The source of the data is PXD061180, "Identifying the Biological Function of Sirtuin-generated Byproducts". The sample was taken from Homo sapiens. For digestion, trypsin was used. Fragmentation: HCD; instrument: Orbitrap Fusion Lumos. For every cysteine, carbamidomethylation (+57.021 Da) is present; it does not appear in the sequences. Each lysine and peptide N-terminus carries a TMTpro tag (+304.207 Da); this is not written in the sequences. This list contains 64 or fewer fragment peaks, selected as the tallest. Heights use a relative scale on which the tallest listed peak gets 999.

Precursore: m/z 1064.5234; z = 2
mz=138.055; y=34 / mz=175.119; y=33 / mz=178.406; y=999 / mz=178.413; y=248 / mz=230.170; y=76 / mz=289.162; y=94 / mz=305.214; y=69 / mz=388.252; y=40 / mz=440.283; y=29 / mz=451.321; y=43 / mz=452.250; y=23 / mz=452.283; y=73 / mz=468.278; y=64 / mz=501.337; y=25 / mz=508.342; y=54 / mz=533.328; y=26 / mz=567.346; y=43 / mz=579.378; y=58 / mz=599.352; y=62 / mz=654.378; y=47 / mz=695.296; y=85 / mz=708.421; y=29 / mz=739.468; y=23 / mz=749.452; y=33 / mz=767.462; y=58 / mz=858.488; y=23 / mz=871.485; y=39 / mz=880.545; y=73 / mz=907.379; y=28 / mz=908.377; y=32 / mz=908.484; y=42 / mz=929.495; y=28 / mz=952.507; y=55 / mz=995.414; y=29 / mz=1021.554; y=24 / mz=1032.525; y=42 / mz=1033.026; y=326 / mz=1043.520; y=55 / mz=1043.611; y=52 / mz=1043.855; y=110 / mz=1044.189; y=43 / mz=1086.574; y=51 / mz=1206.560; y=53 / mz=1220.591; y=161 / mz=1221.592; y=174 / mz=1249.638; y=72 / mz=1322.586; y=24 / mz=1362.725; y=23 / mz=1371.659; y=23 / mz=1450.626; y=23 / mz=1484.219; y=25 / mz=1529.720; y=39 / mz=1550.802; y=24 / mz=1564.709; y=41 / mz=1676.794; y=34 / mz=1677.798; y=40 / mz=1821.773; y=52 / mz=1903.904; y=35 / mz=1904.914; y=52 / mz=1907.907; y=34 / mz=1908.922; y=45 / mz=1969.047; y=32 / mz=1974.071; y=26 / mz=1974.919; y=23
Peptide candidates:
1. M[Oxidation]IIEDVLSPDTCVCR, good
Calculated monoisotopic mass: 2127.0335 Da
Bonds covered: 7 of 14
Protein's organism: Homo sapiens
Neutral mass: 2127.032 Da
Residues whose order the peaks leave open: E4-D5, L7-S8, P9-D10, T11-C14
Peaks accounted for: 175.119 y1+, 305.214 whole tag, 452.250 b1+, 501.337 b2-CH4SO+, 695.296 y5+, 858.488 b5-CH4SO+, 907.379 y7+, 1021.554 b6+, 1032.525 precursor-CH4SO++, 1206.560 y10+, 1450.626 y12+, 1676.794 y14+, 1677.798 y14+ M+1